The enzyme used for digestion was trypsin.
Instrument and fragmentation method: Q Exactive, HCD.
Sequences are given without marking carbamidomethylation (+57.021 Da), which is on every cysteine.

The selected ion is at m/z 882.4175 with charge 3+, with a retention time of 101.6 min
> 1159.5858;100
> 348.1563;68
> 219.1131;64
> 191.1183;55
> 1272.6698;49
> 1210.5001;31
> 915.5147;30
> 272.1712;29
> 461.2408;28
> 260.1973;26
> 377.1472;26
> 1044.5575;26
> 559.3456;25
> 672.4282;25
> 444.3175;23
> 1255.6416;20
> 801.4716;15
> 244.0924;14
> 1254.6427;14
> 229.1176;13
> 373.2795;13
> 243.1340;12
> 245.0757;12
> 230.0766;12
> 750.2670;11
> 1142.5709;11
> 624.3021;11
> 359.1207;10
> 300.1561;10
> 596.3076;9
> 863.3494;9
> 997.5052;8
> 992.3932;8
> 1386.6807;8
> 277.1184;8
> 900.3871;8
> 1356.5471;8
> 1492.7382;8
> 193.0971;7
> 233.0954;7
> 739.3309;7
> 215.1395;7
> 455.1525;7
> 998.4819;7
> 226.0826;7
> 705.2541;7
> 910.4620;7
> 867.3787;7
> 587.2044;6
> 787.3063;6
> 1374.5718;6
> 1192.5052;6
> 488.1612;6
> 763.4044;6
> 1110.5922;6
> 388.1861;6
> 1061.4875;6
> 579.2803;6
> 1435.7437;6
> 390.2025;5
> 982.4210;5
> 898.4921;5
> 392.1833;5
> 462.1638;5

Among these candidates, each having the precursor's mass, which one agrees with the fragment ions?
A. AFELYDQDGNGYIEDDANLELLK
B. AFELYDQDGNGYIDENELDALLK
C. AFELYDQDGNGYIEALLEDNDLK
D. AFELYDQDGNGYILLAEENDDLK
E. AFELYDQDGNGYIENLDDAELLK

Answer: B

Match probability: 0.99
Peak assignments:
y10 1159.5858
b3 348.1563
b2 219.1131
a2 191.1183
y11 1272.6698
b11 1210.5001
y8 915.5147
b4 461.2408
y2 260.1973
y9 1044.5575
y5 559.3456
y6 672.4282
y4 444.3175
y11-NH3 1255.6416
y7 801.4716
int(DQ) 244.0924
int(ID) 229.1176
y3 373.2795
int(EL) 243.1340
int(DE) 245.0757
y10-NH3 1142.5709
b5 624.3021
int(DQD) 359.1207
int(LDA) 300.1561
a5 596.3076
int(FE) 277.1184
b12-NH3 1356.5471
y13 1492.7382
b6 739.3309
int(EL-CO) 215.1395
int(DENE) 488.1612
y12 1435.7437
int(FEL) 390.2025
b8 982.4210
y8-NH3 898.4921
int(LYD) 392.1833